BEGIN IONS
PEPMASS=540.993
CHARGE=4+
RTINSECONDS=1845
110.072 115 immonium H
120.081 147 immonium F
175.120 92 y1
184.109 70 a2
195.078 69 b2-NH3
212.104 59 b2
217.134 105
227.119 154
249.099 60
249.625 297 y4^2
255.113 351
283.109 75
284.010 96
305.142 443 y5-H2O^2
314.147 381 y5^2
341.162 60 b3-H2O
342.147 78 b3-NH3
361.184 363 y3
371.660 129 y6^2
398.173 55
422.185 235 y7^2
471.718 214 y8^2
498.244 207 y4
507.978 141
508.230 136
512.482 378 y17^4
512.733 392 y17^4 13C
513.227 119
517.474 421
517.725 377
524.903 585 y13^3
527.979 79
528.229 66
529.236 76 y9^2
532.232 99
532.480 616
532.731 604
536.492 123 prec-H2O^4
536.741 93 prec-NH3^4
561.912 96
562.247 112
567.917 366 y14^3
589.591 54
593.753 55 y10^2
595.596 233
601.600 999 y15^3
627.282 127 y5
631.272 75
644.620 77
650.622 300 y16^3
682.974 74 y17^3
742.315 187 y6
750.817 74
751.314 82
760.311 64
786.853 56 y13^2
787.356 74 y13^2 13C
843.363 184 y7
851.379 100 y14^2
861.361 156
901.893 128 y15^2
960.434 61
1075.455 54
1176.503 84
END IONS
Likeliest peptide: NPFTETREEDVTDEHGER (firm)
Modifications: none
Molecular formula: C88H133N27O37
Theoretical neutral mass: 2159.9356 Da
Matched intensity: 60%
Cleavages seen: 14 of 17
Source protein: Protein FAM9A (FAM9A, Q8IZU1)
Residues: 86-103
Neutral mass: 2159.943 Da
Order not fixed by the main ion series: T6-E8, G16-E17

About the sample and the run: Organism(s): Homo sapiens. Digestion: trypsin. Precursors were fragmented using HCD.